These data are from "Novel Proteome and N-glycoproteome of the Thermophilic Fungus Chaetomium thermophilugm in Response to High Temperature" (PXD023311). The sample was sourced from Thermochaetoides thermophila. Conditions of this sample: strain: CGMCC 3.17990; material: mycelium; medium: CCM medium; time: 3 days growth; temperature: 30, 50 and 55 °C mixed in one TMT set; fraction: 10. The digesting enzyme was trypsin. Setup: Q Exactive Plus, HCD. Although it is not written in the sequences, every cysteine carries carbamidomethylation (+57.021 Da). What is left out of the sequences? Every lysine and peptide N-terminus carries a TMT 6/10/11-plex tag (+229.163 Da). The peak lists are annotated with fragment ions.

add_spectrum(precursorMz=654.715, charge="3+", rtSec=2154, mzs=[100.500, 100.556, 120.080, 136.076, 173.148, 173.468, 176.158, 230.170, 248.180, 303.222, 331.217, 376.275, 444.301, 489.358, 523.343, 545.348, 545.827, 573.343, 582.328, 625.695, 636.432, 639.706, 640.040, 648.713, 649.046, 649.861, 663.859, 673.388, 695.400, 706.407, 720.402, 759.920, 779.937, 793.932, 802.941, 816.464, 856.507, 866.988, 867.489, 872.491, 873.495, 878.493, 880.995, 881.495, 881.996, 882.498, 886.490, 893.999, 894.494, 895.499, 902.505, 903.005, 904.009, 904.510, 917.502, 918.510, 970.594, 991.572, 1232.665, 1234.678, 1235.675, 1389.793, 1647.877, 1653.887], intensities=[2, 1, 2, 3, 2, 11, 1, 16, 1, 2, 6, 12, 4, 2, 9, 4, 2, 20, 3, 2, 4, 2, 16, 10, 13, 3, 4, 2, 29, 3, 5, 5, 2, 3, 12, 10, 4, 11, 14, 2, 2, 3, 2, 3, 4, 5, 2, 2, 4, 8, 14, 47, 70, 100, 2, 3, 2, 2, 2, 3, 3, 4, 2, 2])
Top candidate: unassigned
Observed mass: 1961.123 Da